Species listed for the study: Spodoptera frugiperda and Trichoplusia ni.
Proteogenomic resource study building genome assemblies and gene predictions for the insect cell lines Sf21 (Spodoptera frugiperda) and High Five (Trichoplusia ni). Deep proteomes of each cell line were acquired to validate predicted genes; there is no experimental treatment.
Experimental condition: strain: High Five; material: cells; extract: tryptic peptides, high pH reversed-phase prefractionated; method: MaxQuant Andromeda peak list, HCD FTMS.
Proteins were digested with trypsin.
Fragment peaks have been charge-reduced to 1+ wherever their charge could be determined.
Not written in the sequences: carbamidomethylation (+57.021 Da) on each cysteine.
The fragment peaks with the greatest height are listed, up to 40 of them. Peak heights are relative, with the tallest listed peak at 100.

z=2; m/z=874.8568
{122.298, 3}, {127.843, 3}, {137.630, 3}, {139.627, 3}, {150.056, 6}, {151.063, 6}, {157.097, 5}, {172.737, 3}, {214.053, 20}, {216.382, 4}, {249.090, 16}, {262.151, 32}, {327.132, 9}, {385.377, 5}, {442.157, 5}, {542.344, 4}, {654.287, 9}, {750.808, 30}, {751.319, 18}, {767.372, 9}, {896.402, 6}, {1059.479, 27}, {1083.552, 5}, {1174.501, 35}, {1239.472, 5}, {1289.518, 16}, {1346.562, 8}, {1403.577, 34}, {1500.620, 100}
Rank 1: TM[+15.9949]PGGN[+0.9840]DYELYNDSR
Posterior probability: 0.99
Theoretical neutral mass: 1747.6995 Da | Mass error: -0.3 ppm | Protein's organism: Trichoplusia ni | Measured neutral mass: 1747.699 Da
Peak annotations:
m/z 262.151: y2
m/z 654.287: y5
m/z 767.372: y6
m/z 896.402: y7
m/z 1059.479: y8
m/z 1174.501: y9
m/z 1289.518: y10
m/z 1346.562: y11
m/z 1403.577: y12
m/z 1500.620: y13
m/z 750.808: y13 2+
m/z 249.090: b2
m/z 327.132: int(PGGN[+0.9840])
m/z 442.157: int(PGGN[+0.9840]D)